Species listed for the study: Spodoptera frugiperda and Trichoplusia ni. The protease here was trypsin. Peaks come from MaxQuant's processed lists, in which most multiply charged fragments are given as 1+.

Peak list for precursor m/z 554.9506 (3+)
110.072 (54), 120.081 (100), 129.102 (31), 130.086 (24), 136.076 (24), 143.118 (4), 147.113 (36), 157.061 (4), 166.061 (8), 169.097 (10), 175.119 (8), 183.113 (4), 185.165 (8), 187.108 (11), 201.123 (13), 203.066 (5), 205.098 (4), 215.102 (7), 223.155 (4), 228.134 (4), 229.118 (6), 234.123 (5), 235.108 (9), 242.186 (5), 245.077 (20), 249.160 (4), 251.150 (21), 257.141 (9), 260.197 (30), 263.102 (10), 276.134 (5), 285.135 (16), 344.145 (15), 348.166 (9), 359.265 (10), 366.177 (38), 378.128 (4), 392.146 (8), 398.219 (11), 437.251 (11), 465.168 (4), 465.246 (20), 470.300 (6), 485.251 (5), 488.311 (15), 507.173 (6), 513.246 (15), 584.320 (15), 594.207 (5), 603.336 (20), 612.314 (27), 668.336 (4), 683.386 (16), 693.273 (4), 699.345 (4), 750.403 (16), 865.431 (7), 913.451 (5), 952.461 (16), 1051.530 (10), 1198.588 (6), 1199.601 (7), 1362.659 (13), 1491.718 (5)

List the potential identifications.
VDIHFVSDFDEVLK, very strong

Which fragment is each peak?
110.072 imm. H
120.081 imm. F
129.102 y1-H2O
130.086 y1-NH3
147.113 y1
187.108 a2
201.123 internal-DI-CO
203.066 internal-SD
215.102 b2
223.155 internal-IH-CO
229.118 internal-DI
235.108 internal-DF-CO
242.186 y2-H2O
245.077 internal-DE
251.150 internal-IH
257.141 internal-HF-CO
260.197 y2
263.102 internal-DF
285.135 internal-HF
344.145 internal-DEV
359.265 y3
366.177 internal-DIH
378.128 internal-DFD
392.146 internal-FDE
398.219 internal-IHF
437.251 a4
465.246 b4
470.300 y4-H2O
488.311 y4
507.173 internal-DFDE
513.246 internal-DIHF
584.320 a5
603.336 y5
612.314 b5
668.336 y11^2
750.403 y6
865.431 y7
952.461 y8
1051.530 y9
1198.588 y10
1199.601 y10+i

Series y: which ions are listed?
y1, y2, y3, y4, y5, y6, y7, y8, y9, y10 and y11.

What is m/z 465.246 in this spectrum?
m/z 465.246 = b4; the first 4 residues (VDIH), charge 1+.

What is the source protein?
Lon protease homolog, mitochondrial (LOC118273902, A0A9R0DBQ1, Spodoptera frugiperda), residues 934 to 947; the same sequence is also encoded elsewhere (other genes: 1).